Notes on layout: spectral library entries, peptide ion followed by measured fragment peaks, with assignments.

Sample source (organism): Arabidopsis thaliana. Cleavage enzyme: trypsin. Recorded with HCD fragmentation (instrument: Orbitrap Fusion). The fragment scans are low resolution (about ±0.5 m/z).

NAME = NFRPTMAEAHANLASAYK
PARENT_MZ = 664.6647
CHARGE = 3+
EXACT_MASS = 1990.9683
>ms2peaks
175.06,0.222
217.13,0.300
310.05,0.339 = y2+
418.20,0.215 = b3+
457.31,0.275
460.83,0.223
468.14,0.424 = y4+
480.71,0.287
487.91,0.312 = y9++
500.99,0.240
504.45,0.216
509.75,0.266 = b9++
516.20,0.297
519.67,0.238
528.86,0.425
530.87,0.316
532.58,0.319
540.74,0.247
541.84,0.260
549.25,0.223
550.74,0.489
552.56,0.253
553.33,0.208
555.20,0.209
556.90,0.244
564.24,0.370
568.65,0.434
569.74,0.209
570.64,0.242
572.10,0.372
576.90,0.307
578.41,0.528 = b10++
587.18,0.325
588.74,0.306
592.70,0.233
598.57,0.253
599.69,0.301
610.54,0.277
613.62,0.629 = b11++
618.39,0.393
628.87,0.490
632.37,0.248
646.02,0.427
646.85,0.957
648.91,0.228
652.21,0.365 = y6+
655.74,0.234
662.19,0.247
670.93,1.000 = b12++
682.78,0.515
727.34,0.601 = b13++
763.06,0.512 = b14++
787.62,0.237 = y15++
797.39,0.476
812.34,0.214
837.51,0.339 = y8+
853.47,0.238
904.12,0.470
947.43,0.521 = b8+
959.32,0.228
990.33,0.240
1018.32,0.455 = b9+
1019.18,0.220 = b9+ iso1
1056.38,0.241
Reliability: confident